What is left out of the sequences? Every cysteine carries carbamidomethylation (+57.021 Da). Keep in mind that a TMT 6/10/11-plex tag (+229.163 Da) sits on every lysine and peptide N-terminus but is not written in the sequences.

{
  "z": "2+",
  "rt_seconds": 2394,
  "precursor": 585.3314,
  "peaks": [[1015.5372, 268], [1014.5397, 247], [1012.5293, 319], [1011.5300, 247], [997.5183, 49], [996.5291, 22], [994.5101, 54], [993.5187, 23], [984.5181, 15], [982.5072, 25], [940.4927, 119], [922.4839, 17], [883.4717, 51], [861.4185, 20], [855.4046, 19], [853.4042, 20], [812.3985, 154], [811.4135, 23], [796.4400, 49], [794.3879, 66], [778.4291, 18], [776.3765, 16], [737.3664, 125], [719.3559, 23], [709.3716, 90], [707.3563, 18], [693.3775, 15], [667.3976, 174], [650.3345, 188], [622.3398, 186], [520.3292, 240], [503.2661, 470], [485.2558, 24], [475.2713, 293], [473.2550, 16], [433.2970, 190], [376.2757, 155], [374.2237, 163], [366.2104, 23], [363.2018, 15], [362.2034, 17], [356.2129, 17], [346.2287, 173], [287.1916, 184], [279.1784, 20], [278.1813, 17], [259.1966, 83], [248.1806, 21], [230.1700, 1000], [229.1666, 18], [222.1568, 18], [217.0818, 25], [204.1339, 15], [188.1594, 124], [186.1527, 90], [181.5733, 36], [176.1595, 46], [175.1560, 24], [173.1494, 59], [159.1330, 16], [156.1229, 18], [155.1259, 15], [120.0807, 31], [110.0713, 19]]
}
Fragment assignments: {"y1 +K": 376.28, "y2 +G": 433.30, "y3 +S": 520.33, "y4 +F": 667.40, "y5 +E": 796.44, "y6 +S": 883.47, "b1 +G": 287.19, "b2 +S": 374.22, "b3 +E": 503.27, "b4 +F": 650.33, "b5 +S": 737.37, "b6 +G": 794.39, "y5-H2O": 778.43, "b2-H2O": 356.21, "b3-H2O": 485.26, "b5-H2O": 719.36, "b6-H2O": 776.38, "a1": 259.20, "a2": 346.23, "a3": 475.27, "a4": 622.34, "a5": 709.37, "int(SE)": 217.08, "imm F": 120.08, "tag ion": 230.17}
Candidates:
#1 GSEFSGK (99%)
Mods: only the fixed ones
Chemical formula: C46[13C]8H86N10[15N]2O16
Calculated monoisotopic mass: 1168.6494 Da
Backbone bonds with an ion: 6 of 6
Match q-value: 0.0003
Protein: Receptor-type tyrosine-protein phosphatase zeta (Ptprz1, B9EKR1)
Protein positions: 486-492
Precursor neutral mass: 1168.648 Da

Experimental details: Sample origin: Mus musculus. Sample conditions: strain: C57BL/6J background; material: hippocampus; time: postnatal day 20; extract: total proteome (phospho-enrichment flow-through), high-pH reversed-phase fraction; tmt mix: 5 control and 5 Ndr1/2 double knockout hippocampi; fraction: high-pH fraction 4. Peptides were produced with trypsin as the protease. Mass spectrometer: Orbitrap Eclipse. Fragmentation method: HCD.